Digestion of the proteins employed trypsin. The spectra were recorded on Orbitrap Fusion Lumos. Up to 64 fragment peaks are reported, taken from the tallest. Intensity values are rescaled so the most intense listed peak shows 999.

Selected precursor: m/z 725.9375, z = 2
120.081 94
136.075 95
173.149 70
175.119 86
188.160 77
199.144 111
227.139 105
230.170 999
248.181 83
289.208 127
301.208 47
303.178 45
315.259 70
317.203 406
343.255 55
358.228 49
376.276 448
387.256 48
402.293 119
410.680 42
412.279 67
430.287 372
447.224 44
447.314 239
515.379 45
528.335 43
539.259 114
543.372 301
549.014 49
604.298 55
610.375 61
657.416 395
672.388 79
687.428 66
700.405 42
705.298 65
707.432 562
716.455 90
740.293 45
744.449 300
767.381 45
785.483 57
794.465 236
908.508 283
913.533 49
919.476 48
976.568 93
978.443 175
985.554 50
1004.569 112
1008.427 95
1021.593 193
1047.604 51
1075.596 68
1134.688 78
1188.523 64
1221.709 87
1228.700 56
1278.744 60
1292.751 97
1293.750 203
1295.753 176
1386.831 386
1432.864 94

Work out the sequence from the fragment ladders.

The precursor at m/z 725.9375, charge 2+, has a neutral mass of 1449.860 Da.

Reading from the C-terminal end, the y series starts at water plus a proton (19.018):
y1 376.276: +357.258 = K(+229.16)
y2 447.314: +71.038 = A
y3 610.375: +163.061 = Y
y4 707.432: +97.057 = P
y5 794.465: +87.033 = S
y6 908.508: +114.043 = N
y7 1021.593: +113.085 = L/I
y8 1134.688: +113.095 = L/I
Going from the last y ion to the whole peptide (MH+): 316.18 = S with the terminal +229.16

b ladder from the N-terminus, baseline proton = 1.007:
b1 317.203: +316.196 = S with the terminal +229.16
b2 430.287: +113.084 = L/I
b3 543.372: +113.085 = L/I
b4 657.416: +114.044 = N
b5 744.449: +87.033 = S
b7 1004.569: +260.120 = possibly L/I + M(+15.99), or P + Y (order not shown)
b8 1075.596: +71.027 = A
Whole peptide (MH+, less water) minus the last b ion: 357.26 = K(+229.16)

[TMT6plex]-SILNSPYAK[TMT6plex] matches; calculated mass 1449.860 Da. Caveat: nothing in these steps tells L from I.

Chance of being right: 99%
Marked peaks:
cleaved tag 230.17
y4+ 707.43
y1+ 376.28
b1+ 317.20
b4+ 657.42
b2+ 430.29
b3+ 543.37
b5+ 744.45
y6+ 908.51
y2+ 447.31
y5+ 794.47
y7+ 1021.59
a1+ 289.21
a2+ 402.29
b7+ 1004.57
Y immonium 136.08
a7+ 976.57
a5+ 716.46
y8+ 1134.69
b8+ 1075.60
b2-H2O+ 412.28
y3+ 610.38
a8+ 1047.60
a3+ 515.38